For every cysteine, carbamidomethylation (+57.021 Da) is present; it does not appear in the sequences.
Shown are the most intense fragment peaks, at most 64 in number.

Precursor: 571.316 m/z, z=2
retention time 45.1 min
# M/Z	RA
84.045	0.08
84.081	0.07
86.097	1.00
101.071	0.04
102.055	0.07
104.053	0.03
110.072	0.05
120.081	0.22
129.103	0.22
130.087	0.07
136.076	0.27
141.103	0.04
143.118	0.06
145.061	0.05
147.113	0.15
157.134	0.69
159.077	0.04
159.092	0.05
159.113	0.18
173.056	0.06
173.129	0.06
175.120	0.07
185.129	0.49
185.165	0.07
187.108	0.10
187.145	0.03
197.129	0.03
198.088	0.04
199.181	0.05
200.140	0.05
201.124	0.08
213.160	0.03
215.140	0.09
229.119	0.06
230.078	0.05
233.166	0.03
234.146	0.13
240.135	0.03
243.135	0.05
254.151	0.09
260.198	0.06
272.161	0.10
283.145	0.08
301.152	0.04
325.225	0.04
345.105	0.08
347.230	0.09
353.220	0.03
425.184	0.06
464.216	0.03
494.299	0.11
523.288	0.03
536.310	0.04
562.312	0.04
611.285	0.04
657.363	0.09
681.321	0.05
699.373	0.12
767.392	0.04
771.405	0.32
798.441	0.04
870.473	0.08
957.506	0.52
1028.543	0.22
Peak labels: 86.10 is Imm-L/I, 157.13 is a2, 957.51 is y8, 185.13 is b2, 771.41 is y6, 136.08 is Imm-Y, 1028.54 is y9, 129.10 is y1-H2O, 120.08 is Imm-F, 159.11 is SV-CO internal, 147.11 is y1, 234.15 is y2, 494.30 is y4, 272.16 is b3, 187.11 is SV internal, 347.23 is y3, 254.15 is b3-H2O, 657.36 is y5, 201.12 is LS internal, 870.47 is y7, 84.08 is Imm-K-NH3, 130.09 is y1-NH3, 173.13 is LS-CO internal, 425.18 is NYF internal, 301.15 is SVN internal, 159.08 is AS internal, 562.31 is parent-H2O^2, 353.22 is b4-H2O, 464.22 is SVNY internal
Top hit: IASVNYFLSK (0.99)
Mods: none; Elemental formula: C54H84N12O15; Theoretical neutral mass: 1140.6179 Da; Matched intensity: 75%; Bond coverage: 9 of 9; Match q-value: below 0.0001

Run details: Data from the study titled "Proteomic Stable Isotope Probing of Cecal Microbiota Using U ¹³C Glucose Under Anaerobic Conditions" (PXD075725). Conditions of this sample: organism: mouse cecal microbiota; treatment: 100% U-13C glucose labelling; medium: deoxygenated M9 medium with 0.3 g/L sodium thioglycolate; setting: anaerobic incubation. The proteins were cleaved with trypsin. MS/MS on Orbitrap Fusion Lumos, fragmentation by HCD.